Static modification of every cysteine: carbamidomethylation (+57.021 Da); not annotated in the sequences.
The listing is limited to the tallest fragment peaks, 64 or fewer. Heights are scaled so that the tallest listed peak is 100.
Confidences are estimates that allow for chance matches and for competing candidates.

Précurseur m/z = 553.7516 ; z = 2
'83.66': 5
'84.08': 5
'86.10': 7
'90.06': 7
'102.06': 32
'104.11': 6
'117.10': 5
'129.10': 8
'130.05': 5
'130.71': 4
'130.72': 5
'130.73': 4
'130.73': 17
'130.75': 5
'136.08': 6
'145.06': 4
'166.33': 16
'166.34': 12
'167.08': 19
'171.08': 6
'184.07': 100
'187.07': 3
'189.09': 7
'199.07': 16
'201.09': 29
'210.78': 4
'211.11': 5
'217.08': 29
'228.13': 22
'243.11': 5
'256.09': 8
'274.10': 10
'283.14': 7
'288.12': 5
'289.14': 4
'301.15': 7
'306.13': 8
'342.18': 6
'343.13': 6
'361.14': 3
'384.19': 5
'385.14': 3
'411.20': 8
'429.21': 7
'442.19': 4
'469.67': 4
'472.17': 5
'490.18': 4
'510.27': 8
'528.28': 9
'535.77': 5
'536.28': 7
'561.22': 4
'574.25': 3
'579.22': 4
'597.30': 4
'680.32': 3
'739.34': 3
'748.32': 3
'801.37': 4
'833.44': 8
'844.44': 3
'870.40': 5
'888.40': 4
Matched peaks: {"Imm-E": 102.06, "y2-H2O": 201.09, "b2": 228.13, "internal-SGE": 274.10, "b5": 528.28, "b5-H2O": 510.27, "internal-SGE-H2O": 256.09, "b4-H2O": 411.20, "y3": 306.13, "b4": 429.21, "internal-NSV-H2O": 283.14, "internal-NSV": 301.15, "y1": 90.06, "b3": 342.18, "b2-NH3": 211.11, "y3-H2O": 288.12, "b9-H2O": 870.40, "y6-H2O": 561.22, "y6": 579.22, "b9": 888.40, "b8": 801.37, "b6-H2O": 597.30, "internal-SGES": 361.14}
Candidate: VQNSVSGESEA
Estimated probability: 99%
Alternative assignments: none
Calculated mass: 1105.4887 Da | Mass error: -0.1 ppm | Backbone bonds with an ion: 7 of 10 | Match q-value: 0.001 | Protein: MOB-like protein phocein (MOB4, Q9Y3A3) | Taxon: Homo sapiens | Precursor neutral mass: 1105.489 Da | Stretches of unproven order: V1-Q2, S6-E8

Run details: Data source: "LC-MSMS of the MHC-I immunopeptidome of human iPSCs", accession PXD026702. Species: Homo sapiens. Which protease was used? None; the peptides were measured undigested. Data acquired on Q Exactive HF.